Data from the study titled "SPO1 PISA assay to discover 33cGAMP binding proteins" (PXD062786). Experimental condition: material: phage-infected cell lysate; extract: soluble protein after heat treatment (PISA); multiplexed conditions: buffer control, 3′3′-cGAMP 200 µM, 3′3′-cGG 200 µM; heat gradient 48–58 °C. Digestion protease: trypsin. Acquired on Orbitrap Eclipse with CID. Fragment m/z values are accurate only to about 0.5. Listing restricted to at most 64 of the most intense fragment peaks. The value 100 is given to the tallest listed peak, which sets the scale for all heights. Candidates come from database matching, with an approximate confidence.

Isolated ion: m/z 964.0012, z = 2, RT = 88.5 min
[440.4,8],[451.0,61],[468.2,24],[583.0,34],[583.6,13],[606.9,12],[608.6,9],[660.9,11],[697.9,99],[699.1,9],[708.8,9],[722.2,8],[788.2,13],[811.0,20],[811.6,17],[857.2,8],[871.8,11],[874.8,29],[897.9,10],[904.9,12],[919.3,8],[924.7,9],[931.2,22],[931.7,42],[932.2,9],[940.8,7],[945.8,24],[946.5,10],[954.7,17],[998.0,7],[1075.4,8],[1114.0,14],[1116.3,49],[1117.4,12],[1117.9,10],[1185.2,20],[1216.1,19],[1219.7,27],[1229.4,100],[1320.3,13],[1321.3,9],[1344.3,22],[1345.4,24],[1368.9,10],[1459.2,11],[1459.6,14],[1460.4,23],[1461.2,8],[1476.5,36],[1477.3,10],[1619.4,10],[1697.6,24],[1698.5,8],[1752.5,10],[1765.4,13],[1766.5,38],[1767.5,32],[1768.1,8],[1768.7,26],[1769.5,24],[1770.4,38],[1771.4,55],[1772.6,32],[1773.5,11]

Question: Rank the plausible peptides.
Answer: [TMTpro]-YDDIGTSM[Dioxidation]TGVK[TMTpro] (confidence 0.90)

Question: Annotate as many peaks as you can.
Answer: 451.0 -> y1, 468.2 -> b1, 583.0 -> b2, 606.9 -> y3, 697.9 -> b3, 699.1 -> b3 isotope, 811.0 -> b4, 954.7 -> prec-H2O^2+, 1116.3 -> y8, 1117.4 -> y8 isotope, 1229.4 -> y9, 1320.3 -> b9, 1321.3 -> b9 isotope, 1344.3 -> y10, 1459.6 -> y11, 1476.5 -> b11, 1477.3 -> b11 isotope

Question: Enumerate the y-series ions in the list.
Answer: y1, y3, y8, y9, y10 and y11.

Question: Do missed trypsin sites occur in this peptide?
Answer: None present.

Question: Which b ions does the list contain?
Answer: b1, b2, b3, b4, b9 and b11.

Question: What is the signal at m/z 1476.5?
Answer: Assignment for m/z 1476.5: b11, i.e. the first 11 residues (YDDIGTSMTGV), charge 1+.